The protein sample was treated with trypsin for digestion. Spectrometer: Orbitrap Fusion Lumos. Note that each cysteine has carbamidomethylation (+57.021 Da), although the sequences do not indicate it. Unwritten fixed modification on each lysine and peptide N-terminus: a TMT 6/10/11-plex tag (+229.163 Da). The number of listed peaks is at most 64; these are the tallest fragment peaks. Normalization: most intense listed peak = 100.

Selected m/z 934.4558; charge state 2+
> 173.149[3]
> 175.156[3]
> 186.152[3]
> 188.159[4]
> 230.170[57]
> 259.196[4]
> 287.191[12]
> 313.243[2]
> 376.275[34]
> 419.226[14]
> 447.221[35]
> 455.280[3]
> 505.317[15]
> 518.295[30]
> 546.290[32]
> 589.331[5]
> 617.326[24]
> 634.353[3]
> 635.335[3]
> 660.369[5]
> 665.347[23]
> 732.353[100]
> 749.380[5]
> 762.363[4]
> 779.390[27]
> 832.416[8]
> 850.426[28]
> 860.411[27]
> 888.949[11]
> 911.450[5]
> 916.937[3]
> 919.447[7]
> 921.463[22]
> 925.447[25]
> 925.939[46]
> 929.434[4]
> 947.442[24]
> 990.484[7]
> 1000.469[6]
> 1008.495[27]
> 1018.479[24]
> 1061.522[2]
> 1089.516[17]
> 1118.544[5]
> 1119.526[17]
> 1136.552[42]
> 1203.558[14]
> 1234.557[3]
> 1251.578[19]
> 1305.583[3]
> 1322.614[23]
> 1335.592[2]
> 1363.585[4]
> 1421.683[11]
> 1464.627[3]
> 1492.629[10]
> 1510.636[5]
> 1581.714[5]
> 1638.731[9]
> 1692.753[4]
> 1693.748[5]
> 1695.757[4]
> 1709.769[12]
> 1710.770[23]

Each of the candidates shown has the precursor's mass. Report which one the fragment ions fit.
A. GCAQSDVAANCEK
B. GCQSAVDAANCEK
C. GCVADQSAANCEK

C - GCVADQSAANCEK.

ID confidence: 99%
Peak annotations:
- b5, 732.35
- cleaved tag, 230.17
- precursor-NH3^2, 925.94
- y8, 1136.55
- b2, 447.22
- y1, 376.28
- b3, 546.29
- a3, 518.30
- y5, 850.43
- y7, 1008.50
- y4, 779.39
- b6, 860.41
- precursor-H2O^2, 925.45
- b8, 1018.48
- b4, 617.33
- b7, 947.44
- y3, 665.35
- y10, 1322.61
- y6, 921.46
- y9, 1251.58
- b9, 1089.52
- y8-NH3, 1119.53
- y2, 505.32
- b10, 1203.56
- a2, 419.23
- b1, 287.19
- y11, 1421.68
- b12, 1492.63
- y5-H2O, 832.42
- a7, 919.45
- y7-H2O, 990.48
- b8-H2O, 1000.47
- a4, 589.33
- y8-H2O, 1118.54
- y12, 1581.71
- b7-H2O, 929.43
- b11, 1363.59
- y4-NH3, 762.36
- a1, 259.20
- a12, 1464.63
- y9-NH3, 1234.56
- y10-NH3, 1305.58
- a11, 1335.59
- a9, 1061.52